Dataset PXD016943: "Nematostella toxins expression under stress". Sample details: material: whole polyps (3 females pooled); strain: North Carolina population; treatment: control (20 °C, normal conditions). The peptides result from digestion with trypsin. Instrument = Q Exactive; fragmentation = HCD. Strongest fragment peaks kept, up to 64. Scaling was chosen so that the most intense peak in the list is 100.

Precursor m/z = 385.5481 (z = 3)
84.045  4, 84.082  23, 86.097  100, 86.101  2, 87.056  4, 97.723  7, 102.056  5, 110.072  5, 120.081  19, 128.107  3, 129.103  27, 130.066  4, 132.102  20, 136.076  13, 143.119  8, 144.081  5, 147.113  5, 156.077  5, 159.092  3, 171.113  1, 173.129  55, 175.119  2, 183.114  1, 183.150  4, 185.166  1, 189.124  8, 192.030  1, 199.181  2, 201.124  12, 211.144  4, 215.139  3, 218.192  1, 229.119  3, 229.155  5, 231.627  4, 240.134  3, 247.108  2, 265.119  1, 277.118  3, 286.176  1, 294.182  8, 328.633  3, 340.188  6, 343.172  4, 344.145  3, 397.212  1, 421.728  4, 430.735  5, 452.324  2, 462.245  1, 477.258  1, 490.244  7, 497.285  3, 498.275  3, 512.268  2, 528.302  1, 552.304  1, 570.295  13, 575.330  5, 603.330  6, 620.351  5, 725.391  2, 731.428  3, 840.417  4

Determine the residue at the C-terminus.
Leucine or isoleucine (L/I).

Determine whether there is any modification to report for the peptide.
No.

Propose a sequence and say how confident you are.
#1 ARDFIKEYL 98%

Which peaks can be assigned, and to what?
{"84.045": "imm E-H2O", "84.082": "imm K-NH3", "86.097": "imm L/I", "102.056": "imm E", "120.081": "imm F", "132.102": "y1", "136.076": "imm Y", "343.172": "b3", "421.728": "b7-H2O^2", "430.735": "b7^2", "462.245": "a4", "490.244": "b4", "512.268": "b8^2", "552.304": "y4", "575.330": "a5", "603.330": "b5", "731.428": "b6"}

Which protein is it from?
Sarcoplasmic reticulum histidine-rich calcium-binding protein (NEMVEDRAFT_v1g232294, A7RUU1), residues 206 to 214.